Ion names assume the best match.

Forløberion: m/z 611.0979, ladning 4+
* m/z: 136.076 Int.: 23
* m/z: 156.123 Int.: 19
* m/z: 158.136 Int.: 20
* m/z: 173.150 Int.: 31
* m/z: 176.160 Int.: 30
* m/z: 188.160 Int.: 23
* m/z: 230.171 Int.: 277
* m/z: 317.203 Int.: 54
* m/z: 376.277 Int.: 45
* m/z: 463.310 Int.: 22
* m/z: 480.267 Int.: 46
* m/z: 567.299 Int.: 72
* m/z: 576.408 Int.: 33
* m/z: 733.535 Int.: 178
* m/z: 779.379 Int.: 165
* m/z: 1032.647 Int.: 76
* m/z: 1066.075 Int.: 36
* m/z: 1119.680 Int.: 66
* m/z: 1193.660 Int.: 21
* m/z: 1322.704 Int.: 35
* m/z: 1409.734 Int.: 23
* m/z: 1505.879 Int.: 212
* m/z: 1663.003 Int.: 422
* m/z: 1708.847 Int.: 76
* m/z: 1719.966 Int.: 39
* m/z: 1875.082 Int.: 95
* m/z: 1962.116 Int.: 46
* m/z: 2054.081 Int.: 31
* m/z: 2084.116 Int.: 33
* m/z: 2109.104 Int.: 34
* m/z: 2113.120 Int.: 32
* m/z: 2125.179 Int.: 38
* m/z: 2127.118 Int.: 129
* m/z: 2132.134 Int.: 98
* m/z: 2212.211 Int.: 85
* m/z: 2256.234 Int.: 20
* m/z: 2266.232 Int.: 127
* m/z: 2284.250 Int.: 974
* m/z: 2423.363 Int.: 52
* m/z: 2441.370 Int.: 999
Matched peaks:
376.277 y1 +K[TMT6plex]
733.535 y2 +K[TMT6plex]
1032.647 y5 +PSD
1119.680 y6 +S
1663.003 y9 +GK[TMT6plex]E
1875.082 y11 +PD
1962.116 y12 +S
2125.179 y13 +Y
317.203 b1 +[TMT6plex]-S
480.267 b2 +Y
567.299 b3 +S
779.379 b5 +PD
1193.660 b7 +GK[TMT6plex]
1322.704 b8 +E
1409.734 b9 +S
1708.847 b12 +PSD
2441.370 precursor
136.076 imm Y
230.171 whole tag
Peptide matches: {"[TMT6plex]-SYSPDGK[TMT6plex]ESPSDK[TMT6plex]K[TMT6plex]": 0.99}
Mods: a TMT 6/10/11-plex tag on the N-terminus, a TMT 6/10/11-plex tag on K7, a TMT 6/10/11-plex tag on K13 and a TMT 6/10/11-plex tag on K14
Mass error: +0.2 ppm
Intensity explained: 57%
Bonds covered: 9 of 13
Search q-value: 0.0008
Taxon: Homo sapiens
Residues the ladder does not order: P4-D5, G6-K7, P10-D12

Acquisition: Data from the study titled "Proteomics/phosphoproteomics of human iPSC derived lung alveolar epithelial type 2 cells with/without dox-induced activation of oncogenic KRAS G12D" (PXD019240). The sample originates from Homo sapiens. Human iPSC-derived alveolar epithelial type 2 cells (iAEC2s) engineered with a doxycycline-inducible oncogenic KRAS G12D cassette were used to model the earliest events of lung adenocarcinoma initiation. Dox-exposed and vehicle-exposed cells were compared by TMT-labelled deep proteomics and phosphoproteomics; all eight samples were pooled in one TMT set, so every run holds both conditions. Sample details: strain: iPSC line with NKX2-1 GFP and SFTPC tdTomato reporters; material: iPSC-derived alveolar epithelial type 2 cells; genotype: doxycycline-inducible KRAS G12D in AAVS1; extract: whole proteome; tmt mix: doxycycline vs vehicle. Proteins were subjected to digestion with trypsin. The instrument in this experiment was Q Exactive HF-X. Multiply charged fragments may be listed at their singly charged m/z, since the data were charge-deconvoluted.